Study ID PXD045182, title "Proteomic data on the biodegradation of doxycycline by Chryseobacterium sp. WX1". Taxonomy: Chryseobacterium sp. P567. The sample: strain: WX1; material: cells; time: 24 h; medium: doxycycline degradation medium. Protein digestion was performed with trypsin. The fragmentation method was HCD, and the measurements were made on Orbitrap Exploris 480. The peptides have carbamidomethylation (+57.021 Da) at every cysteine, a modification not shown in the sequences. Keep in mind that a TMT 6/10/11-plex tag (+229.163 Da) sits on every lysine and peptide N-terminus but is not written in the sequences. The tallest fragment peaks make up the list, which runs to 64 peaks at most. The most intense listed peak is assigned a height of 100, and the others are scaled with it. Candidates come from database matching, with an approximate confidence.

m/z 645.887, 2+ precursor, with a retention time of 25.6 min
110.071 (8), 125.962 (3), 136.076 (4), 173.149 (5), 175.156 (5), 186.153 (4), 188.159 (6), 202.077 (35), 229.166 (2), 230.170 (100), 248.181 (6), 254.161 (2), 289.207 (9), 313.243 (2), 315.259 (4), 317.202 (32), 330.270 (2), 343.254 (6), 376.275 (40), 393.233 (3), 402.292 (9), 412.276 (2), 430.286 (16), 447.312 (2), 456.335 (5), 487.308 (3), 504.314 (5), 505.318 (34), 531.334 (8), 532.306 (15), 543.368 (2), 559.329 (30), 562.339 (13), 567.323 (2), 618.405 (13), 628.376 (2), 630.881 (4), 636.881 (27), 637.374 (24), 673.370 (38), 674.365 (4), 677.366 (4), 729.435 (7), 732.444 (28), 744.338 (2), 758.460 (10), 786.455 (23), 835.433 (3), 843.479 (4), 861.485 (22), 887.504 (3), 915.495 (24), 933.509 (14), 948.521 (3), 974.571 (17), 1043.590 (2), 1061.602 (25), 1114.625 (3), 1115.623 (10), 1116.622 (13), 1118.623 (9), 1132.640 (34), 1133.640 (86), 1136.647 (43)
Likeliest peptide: SLENLEK 0.75; else SLENIEK 0.10; else SIENIEK 0.10
Observed mass: 1289.759 Da
Peak identities (best match): 230.170 (intact tag) | 376.275 (y1) | 673.370 (b4) | 505.318 (y2) | 317.202 (b1) | 559.329 (b3) | 732.444 (y4) | 636.881 (precursor-H2O^2) | 637.374 (precursor-NH3^2) | 915.495 (b6) | 786.455 (b5) | 861.485 (y5) | 974.571 (y6) | 430.286 (b2) | 618.405 (y3) | 758.460 (a5) | 402.292 (a2) | 289.207 (a1) | 531.334 (a3) | 843.479 (y5-H2O) | 487.308 (y2-H2O) | 887.504 (a6) | 412.276 (b2-H2O)